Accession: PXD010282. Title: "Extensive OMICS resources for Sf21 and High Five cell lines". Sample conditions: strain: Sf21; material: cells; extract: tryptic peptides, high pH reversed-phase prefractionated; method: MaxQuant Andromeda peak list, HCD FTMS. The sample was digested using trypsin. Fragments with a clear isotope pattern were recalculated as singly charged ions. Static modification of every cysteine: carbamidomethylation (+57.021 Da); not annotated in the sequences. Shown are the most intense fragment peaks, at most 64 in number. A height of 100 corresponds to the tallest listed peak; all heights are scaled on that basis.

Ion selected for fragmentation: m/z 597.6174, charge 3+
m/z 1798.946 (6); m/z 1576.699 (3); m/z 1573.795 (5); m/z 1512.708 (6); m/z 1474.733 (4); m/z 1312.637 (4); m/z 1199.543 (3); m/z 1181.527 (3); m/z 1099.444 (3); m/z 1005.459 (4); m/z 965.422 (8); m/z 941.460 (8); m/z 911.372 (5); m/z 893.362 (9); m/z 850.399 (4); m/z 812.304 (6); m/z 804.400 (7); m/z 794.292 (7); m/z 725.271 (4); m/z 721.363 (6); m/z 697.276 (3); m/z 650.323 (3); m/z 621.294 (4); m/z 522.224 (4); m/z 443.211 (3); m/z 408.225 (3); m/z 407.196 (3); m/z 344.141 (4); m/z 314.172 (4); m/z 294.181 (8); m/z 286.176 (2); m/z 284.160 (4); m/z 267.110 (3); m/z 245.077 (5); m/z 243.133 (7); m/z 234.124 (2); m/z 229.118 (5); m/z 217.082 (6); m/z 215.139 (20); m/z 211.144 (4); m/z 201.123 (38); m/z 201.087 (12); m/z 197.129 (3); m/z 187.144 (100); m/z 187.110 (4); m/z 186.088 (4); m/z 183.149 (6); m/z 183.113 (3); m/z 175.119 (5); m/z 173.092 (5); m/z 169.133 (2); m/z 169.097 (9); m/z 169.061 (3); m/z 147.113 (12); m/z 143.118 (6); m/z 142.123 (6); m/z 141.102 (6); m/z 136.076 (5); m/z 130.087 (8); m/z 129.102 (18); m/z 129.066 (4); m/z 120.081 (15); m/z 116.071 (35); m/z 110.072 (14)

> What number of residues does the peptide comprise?
16 amino acid residues.

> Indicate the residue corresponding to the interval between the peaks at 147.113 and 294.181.
Taking the difference yields 147.068, in agreement with phenylalanine (F), residue mass 147.068.

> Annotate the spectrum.
y1+ at 147.113, y2+ at 294.181, y3+ at 408.225, y6+ at 650.323, y7+ at 721.363, y9+ at 1005.459, y14+ at 1576.699, b2+ at 215.139, b3+ at 286.176, y1-H2O+ at 129.102, y1-NH3+ at 130.087, y8-CH4SO+ at 804.400, y9-CH4SO+ at 941.460, y11-CH4SO+ at 1199.543, y12-CH4SO+ at 1312.637, y14-CH4SO+ at 1512.708, b2-H2O+ at 197.129, a2+ at 187.144, internal IAE at 314.172, internal AEIE at 443.211, imm H at 110.072, imm F at 120.081

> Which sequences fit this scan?
TIAEIEEHM(ox)ANGANFK
Conf.: very strong
Alternatives: none found